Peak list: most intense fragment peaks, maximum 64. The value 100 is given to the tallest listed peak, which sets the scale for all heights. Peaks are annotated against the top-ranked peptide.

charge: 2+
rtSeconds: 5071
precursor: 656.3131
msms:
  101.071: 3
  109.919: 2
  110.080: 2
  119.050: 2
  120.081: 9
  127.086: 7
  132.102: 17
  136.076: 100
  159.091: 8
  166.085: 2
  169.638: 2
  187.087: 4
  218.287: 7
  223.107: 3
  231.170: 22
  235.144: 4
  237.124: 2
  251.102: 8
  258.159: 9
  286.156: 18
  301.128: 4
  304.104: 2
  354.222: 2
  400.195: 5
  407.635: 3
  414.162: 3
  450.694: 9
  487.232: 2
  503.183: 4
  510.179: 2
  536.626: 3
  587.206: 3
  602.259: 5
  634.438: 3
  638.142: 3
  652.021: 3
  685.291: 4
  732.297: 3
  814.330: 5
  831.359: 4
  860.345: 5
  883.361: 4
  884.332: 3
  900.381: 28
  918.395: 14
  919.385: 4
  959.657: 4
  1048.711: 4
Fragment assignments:
  132.102 y_1 +L
  231.170 y_2 +V
  286.156 b_2 +VW
  400.195 b_3 +N
  487.232 b_4 +S
  602.259 b_5 +D
  831.359 b_7 +TQ
  918.395 b_8 +S
  685.291 b_6-H2O
  814.330 b_7-NH3
  900.381 b_8-H2O
  258.159 a_2
  223.107 int(SY-CO)
  251.102 int(SY)
  301.128 int(WN)
  101.071 imm. Q
  136.076 imm. Y
  159.091 imm. W
Suggested sequence: VWNSDTQSYVL
Confidence in the match: 99%
Modified residues: none | Monoisotopic mass: 1310.6143 Da | Bonds covered: 8 of 10 | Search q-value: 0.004 | From protein: Tubby-related protein 3 (TULP3, O75386) | Protein positions: 367-377 | Protein's organism: Homo sapiens | Neutral mass: 1310.612 Da | Residues the ladder does not order: V1-W2, T6-Q7

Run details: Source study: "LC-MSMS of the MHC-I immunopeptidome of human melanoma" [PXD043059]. The sample originates from Homo sapiens. Conditions of this sample: extract: MHC class I immunoprecipitated peptides. Enzyme field: none; sample not digested. What were the spectra measured on? orbitrap.